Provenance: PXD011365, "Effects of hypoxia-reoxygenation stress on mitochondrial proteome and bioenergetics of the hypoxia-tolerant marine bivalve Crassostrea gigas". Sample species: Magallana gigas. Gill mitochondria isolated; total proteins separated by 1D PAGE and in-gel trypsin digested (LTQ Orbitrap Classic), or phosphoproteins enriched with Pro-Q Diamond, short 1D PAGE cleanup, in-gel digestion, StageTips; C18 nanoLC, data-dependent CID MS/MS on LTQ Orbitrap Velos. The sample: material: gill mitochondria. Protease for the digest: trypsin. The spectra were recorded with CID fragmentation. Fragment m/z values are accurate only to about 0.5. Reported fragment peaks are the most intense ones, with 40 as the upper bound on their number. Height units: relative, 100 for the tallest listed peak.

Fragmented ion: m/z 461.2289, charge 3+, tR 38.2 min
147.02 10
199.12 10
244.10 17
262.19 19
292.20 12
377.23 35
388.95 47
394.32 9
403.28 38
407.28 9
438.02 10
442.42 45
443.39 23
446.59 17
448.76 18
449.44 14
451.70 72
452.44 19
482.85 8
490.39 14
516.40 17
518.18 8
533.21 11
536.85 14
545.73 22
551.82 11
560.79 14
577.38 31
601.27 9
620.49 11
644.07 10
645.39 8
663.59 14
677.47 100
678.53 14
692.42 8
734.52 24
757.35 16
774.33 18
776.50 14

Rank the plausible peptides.
YKPTWESIDSR (confidence 0.99)

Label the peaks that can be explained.
- 262.19: y2
- 292.20: b2
- 377.23: y3
- 394.32: b6-18^2
- 403.28: b6^2
- 407.28: y10^3
- 446.59: y7^2 or b7^2
- 490.39: y4 or b4
- 545.73: y9^2
- 551.82: b9-18^2
- 560.79: b9^2
- 577.38: y5

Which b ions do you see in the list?
b2, b6 and b9.

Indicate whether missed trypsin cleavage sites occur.
Zero missed sites.

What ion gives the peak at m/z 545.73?
The ion observed at m/z 545.73 is y9^2. It represents the last 9 residues (PTWESIDSR), charge 2+.